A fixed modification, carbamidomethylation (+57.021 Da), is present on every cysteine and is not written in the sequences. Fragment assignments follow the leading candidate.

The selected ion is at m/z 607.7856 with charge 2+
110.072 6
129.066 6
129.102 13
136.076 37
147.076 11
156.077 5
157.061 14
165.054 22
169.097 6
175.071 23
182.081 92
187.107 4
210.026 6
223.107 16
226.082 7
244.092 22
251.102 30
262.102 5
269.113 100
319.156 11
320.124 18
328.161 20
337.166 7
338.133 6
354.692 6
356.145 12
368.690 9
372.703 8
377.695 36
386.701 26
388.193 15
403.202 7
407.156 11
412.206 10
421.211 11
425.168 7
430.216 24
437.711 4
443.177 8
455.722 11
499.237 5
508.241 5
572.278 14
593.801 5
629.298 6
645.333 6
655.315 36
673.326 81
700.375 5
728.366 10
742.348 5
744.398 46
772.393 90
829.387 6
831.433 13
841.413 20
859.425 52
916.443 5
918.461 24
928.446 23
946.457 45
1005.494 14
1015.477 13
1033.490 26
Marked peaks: 269.113 is y2, 182.081 is y1, 772.393 is b8, 673.326 is b7, 859.425 is b9, 744.398 is a8, 946.457 is b10, 136.076 is imm. Y, 377.695 is b8-18(2+), 655.315 is b7-18, 251.102 is y2-18, 1033.490 is b11, 386.701 is b8(2+), 430.216 is b9(2+), 918.461 is a10, 175.071 is SS internal, 928.446 is b10-18, 244.092 is SSS-18 internal, 328.161 is b7-18(2+), 841.413 is b9-18, 388.193 is b4, 1005.494 is a11, 572.278 is b6, 157.061 is SS-18 internal, 831.433 is a9, 1015.477 is b11-18, 356.145 is y3, 421.211 is b9-18(2+), 147.076 is SS-28 internal, 443.177 is y4, 337.166 is b7(2+), 425.168 is y4-18, 338.133 is y3-18, 645.333 is a7, 169.097 is VS-18 internal, 262.102 is SSS internal, 508.241 is b11-18(2+), 187.107 is VS internal
Leading candidate: SRGSPSTVSSSY
ID confidence: 99%
Not ruled out: none close
PTMs: none | Molecular formula: C49H79N15O21 | Error: -0.7 ppm | Source protein: Neurofilament medium polypeptide (NEFM, P07197) | Protein positions: 41-52 | Measured neutral mass: 1213.557 Da | Residues whose order the peaks leave open: S1-S4, P5-S6

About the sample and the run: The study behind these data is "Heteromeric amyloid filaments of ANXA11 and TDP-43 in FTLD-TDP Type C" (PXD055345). The sample derives from Homo sapiens. Experimental condition: material: prefrontal cortex, sarkosyl-insoluble filament extract; clinical group: FTLD-TDP type C; extract: sarkosyl-insoluble, chymotrypsin digest; fraction: 1. Protease: chymotrypsin. Instrument used: Q Exactive Plus. Fragmentation used: HCD.